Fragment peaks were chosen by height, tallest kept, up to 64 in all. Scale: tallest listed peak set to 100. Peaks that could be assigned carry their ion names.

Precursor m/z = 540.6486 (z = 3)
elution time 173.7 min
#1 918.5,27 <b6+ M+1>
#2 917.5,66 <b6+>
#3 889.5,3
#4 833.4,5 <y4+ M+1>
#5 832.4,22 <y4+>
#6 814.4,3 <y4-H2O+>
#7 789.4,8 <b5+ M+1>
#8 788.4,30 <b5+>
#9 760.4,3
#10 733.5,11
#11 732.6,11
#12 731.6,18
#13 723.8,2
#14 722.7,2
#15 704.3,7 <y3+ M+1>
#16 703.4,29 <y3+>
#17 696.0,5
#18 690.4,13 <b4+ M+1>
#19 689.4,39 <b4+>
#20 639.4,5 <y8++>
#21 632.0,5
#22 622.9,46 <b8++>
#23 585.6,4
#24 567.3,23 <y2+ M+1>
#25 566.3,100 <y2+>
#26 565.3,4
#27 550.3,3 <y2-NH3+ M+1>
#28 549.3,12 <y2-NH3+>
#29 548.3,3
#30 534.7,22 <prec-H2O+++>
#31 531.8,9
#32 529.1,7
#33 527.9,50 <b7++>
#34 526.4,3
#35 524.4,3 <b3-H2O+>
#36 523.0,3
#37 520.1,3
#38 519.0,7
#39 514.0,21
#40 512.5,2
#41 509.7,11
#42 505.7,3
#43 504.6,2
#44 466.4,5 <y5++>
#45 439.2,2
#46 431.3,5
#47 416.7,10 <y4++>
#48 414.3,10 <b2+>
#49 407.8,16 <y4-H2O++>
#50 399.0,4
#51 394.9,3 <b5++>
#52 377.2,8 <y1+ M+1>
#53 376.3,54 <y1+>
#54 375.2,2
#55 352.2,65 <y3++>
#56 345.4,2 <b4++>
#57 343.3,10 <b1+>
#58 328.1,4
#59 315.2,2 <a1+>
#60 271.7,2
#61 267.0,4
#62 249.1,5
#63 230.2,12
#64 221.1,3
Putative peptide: [+229.1629]-LAQFVEHW[+3.9949]K[+229.1629]
Confidence: 0.90
Modified residues: a TMT 6/10/11-plex tag on the N-terminus, oxidation to kynurenine on W8 and a TMT 6/10/11-plex tag on K9 | Explained intensity: 79% | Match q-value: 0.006 | Neutral mass: 1618.924 Da

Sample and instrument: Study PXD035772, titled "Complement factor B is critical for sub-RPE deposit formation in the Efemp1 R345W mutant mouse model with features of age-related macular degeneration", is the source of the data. Sample origin: Mus musculus. Digestion: trypsin. Spectra were acquired by CID fragmentation; the instrument was Orbitrap Fusion Lumos. Fragment m/z values are accurate only to about 0.5.